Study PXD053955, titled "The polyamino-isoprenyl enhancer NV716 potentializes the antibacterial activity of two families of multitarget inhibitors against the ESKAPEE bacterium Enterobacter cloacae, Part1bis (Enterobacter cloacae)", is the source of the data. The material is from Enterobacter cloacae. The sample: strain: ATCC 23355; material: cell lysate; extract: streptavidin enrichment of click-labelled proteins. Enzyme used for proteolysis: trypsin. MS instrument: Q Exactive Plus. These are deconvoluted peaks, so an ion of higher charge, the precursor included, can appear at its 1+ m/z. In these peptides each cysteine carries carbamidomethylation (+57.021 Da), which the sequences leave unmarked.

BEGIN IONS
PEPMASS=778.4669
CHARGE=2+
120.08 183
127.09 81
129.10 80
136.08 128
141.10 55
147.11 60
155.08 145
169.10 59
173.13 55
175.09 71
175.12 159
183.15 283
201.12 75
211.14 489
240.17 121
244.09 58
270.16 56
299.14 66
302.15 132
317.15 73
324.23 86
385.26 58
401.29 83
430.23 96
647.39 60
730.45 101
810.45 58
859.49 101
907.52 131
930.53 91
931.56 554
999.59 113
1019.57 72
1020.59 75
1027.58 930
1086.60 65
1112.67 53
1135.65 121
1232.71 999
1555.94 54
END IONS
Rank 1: LPLPGFPGIQLYLK
Confidence: probable, 90%
Modifications: none
Mass error: +1.2 ppm
Intensity explained: 55%
Backbone bonds with an ion: 6 of 13
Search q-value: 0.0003
Precursor neutral mass: 1554.919 Da
Order not fixed by the main ion series: L1-P2, G5-F6, P7-Q10, L11-L13
Matched peaks:
1232.71	y11
931.56	y8
211.14	b2
183.15	a2
120.08	Imm-F
155.08	internal-PG
302.15	internal-PGF
136.08	Imm-Y
1135.65	y10
324.23	b3
127.09	internal-PG-CO
129.10	y1-H2O
1020.59	b10
147.11	y1
1555.94	parent